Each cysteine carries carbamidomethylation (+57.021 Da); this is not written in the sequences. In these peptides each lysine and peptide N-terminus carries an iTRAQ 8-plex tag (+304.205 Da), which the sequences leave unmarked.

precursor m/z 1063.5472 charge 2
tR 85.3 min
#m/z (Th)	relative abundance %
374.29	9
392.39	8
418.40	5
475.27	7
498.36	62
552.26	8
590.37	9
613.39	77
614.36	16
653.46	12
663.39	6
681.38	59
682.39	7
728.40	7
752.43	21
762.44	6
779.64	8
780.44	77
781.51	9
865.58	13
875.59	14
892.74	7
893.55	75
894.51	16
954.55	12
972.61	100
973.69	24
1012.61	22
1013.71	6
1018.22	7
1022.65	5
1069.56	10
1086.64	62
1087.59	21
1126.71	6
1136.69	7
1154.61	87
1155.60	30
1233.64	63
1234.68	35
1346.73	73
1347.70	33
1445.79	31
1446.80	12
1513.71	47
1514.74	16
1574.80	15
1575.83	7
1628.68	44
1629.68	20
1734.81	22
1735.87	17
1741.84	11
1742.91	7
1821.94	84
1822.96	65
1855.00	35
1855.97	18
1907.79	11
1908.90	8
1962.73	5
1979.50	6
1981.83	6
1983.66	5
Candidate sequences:
* SCEVLFNPFDDIIPR	99%
Mods: only the fixed ones | Elemental formula: C89[13C]7H148N23[15N]O28S | Calculated monoisotopic mass: 2125.0821 Da | Precursor error: -1.1 ppm | Cleavages seen: 12 of 14 | Protein match: Spliceosome-associated protein CWC27 homolog (Cwc27, Q5XIB2) | Precursor neutral mass: 2125.080 Da | Order taken from the database: P8-F9, P14-R15
Annotated peaks: b1 = 392.39, y4 = 498.36, b2 = 552.26, y5 = 613.39, y5 M+1 = 614.36, a3 = 653.46, b3-H2O = 663.39, b3 = 681.38, b3 M+1 = 682.39, y6 = 728.40, a4 = 752.43, b4-H2O = 762.44, b4 = 780.44, b4 M+1 = 781.51, a5 = 865.58, y7 or b5-H2O = 875.59, b5 = 893.55, b5 M+1 = 894.51, y8-H2O = 954.55, y8 = 972.61, y8 M+1 = 973.69, a6 = 1012.61, b6-H2O = 1022.65, y9-NH3 = 1069.56, y9 = 1086.64, y9 M+1 = 1087.59, a7 = 1126.71, b7-H2O = 1136.69, b7 = 1154.61, b7 M+1 = 1155.60, y10 = 1233.64, y10 M+1 = 1234.68, y11 = 1346.73, y11 M+1 = 1347.70, y12 = 1445.79, y12 M+1 = 1446.80, b10 = 1513.71, b10 M+1 = 1514.74, y13 = 1574.80, y13 M+1 = 1575.83, b11 = 1628.68, b11 M+1 = 1629.68, y14 = 1734.81, y14 M+1 = 1735.87, b12 = 1741.84, b12 M+1 = 1742.91, b13 = 1855.00, b13 M+1 = 1855.97

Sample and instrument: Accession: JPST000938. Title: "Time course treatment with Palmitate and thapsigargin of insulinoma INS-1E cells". In terms of species, the sample is from Rattus rattus. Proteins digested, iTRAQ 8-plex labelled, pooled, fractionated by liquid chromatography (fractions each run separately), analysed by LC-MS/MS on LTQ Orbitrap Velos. Recorded for this sample: material: INS-1E insulinoma cells; strain: INS-1E. Protease for the digest: trypsin. Peptides were fragmented with CID and the spectra were recorded on LTQ Orbitrap Velos. MS2 resolution: low (0.5 m/z tolerance).